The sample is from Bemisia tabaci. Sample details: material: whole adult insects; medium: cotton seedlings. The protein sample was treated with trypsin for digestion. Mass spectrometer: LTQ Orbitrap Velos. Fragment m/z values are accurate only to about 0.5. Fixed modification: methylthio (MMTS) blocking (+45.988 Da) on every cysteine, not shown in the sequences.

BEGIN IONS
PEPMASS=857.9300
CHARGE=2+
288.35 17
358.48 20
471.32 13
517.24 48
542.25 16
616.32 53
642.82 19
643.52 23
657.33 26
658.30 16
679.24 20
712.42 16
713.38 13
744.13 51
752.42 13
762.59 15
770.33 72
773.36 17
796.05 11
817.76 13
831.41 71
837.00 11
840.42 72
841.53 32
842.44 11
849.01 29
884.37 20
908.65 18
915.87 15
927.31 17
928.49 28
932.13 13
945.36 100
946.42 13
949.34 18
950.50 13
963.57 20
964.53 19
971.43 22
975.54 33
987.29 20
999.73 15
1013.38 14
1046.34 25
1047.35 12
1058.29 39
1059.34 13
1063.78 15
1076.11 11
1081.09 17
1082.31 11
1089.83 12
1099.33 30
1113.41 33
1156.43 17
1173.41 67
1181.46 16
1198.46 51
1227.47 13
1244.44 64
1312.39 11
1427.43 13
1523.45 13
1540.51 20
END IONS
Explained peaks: 945.36 is y8, 770.33 is b7, 831.41 is y7, 1173.41 is y10, 1244.44 is y11, 616.32 is y5, 1198.46 is b11, 744.13 is y6 or y13²⁺, 517.24 is y4, 1058.29 is y9, 1099.33 is b10, 849.01 is p-H2O²⁺, 657.33 is b6, 971.43 is b9, 1540.51 is b14, 884.37 is b8, 679.24 is y12²⁺, 1156.43 is y10-NH3, 927.31 is y8-H2O, 542.25 is b5, 1181.46 is b11-NH3, 1059.34 is y9 M+1, 471.32 is b4, 752.42 is b7-H2O, 1427.43 is b13, 1227.47 is y11-NH3, 946.42 is y8 M+1, 1312.39 is b12
Hits:
* DLEIADLNSQVNDLR - 0.99
Mods: none
Theoretical neutral mass: 1713.8533 Da
Precursor mass error: -4.6 ppm
Share of listed intensity explained: 58%
Backbone bonds with an ion: 12 of 14
Source protein: Troponin I (BEMITA_LOCUS4324, A0A9P0CC62)
Taxon: Bemisia tabaci
Measured neutral mass: 1713.845 Da